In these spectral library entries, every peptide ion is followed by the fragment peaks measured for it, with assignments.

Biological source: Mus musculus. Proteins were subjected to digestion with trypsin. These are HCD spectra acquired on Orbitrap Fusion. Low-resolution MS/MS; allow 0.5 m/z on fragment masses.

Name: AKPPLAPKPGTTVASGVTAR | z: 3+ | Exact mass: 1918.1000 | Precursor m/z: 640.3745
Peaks
#1 129.08; 148
#2 130.13; 14
#3 136.09; 15
#4 174.99; 12
#5 183.14; 18
#6 187.13; 12
#7 200.15; 40 <b(2)>
#8 226.29; 16
#9 229.18; 11
#10 254.16; 16
#11 280.12; 23 <b(3)-NH3>
#12 297.28; 15
#13 379.25; 22
#14 414.32; 19
#15 432.95; 16
#16 462.70; 14
#17 472.11; 15
#18 479.36; 16
#19 481.84; 16
#20 530.38; 38
#21 541.82; 75 <y(17)(3+)>
#22 567.99; 70
#23 574.06; 1000 <y(18)(3+)>
#24 574.67; 639
#25 590.28; 35 <y(6)>
#26 608.04; 65
#27 636.12; 53
#28 636.87; 146
#29 661.37; 53 <y(7)>
#30 706.90; 25 <y(15)(2+)>
#31 739.17; 16
#32 760.49; 28 <y(8)>
#33 761.47; 13 <y(8) M+1>
#34 763.63; 38 <y(16)(2+)>
#35 765.13; 14
#36 812.10; 157 <y(17)(2+)>
#37 812.99; 41
#38 818.42; 17
#39 849.49; 12
#40 860.58; 302 <y(18)(2+)>
#41 861.51; 103 <y(9)>
#42 1027.40; 10
#43 1116.65; 11 <y(12)>
#44 1341.69; 12
//
Est. probability: 0.99